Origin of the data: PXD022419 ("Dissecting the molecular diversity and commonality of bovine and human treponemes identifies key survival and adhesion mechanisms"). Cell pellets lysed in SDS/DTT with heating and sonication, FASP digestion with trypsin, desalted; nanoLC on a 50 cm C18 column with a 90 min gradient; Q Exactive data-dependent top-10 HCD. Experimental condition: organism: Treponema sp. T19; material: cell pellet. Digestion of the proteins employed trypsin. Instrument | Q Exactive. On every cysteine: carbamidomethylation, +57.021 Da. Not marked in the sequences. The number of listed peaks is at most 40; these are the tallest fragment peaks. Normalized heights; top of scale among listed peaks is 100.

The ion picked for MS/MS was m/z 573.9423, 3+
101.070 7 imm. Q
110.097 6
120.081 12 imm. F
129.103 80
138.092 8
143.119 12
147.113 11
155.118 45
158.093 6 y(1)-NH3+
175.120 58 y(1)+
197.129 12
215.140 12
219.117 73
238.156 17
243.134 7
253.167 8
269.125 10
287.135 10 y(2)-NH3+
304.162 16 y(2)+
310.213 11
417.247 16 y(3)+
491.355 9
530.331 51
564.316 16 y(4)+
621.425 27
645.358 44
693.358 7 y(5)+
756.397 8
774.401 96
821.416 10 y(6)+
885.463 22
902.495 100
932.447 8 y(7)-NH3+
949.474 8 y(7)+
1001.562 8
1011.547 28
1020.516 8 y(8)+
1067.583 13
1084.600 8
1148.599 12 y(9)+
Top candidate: NDNNNKAQQEFIER
Chance of being right: 99%
Modifications: none | Calculated monoisotopic mass: 1718.7972 Da | Intensity explained: 21% | Bonds covered: 9 of 13 | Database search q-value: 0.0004 | Protein match: PpiC domain-containing protein (HMPREF9195_01846, A0AA87TEE2) | Location: 77-90 | Observed mass: 1718.805 Da | Order not shown by the fragments: N1-N5
Probably co-isolated: M(ox)VKEDLIER (2+, m/z 574.81): y(4)+ (530.331) | y(5)+ (645.358) | y(6)+ (774.401) | y(7)+ (902.495) | y(8)+ (1001.562)